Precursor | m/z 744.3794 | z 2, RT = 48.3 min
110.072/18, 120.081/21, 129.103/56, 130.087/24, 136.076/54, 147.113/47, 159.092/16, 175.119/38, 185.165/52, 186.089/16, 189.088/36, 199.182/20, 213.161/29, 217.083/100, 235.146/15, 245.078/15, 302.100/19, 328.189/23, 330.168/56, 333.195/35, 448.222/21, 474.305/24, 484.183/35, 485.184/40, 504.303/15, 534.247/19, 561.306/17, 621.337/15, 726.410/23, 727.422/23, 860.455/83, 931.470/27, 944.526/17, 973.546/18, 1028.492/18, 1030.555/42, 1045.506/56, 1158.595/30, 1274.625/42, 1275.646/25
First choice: SELLNNQQLDWK
Confidence: confident, 99%
Mods: none | Formula: C65H102N18O22 | Monoisotopic mass: 1486.7416 Da | Error: +1.8 ppm | Explained intensity: 42% | Source protein: Protein MRG3-like (YKL133C, P36066) | Species: Saccharomyces cerevisiae
Matched peaks: 129.10: y1-H2O; 130.09: y1-NH3; 147.11: y1; 159.09: imm. W; 189.09: a2; 217.08: b2; 330.17: b3; 333.20: y2; 448.22: y3; 561.31: y4; 931.47: y7; 1028.49: y8-NH3; 1045.51: y8; 1158.60: y9

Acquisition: Origin (species): Saccharomyces cerevisiae. Recorded for this sample: material: mitochondria; genotype: fmp40 deletion; method: Orbitrap Exploris 480, DDA positive mode. Protease: trypsin. Tandem mass spectra were obtained by HCD.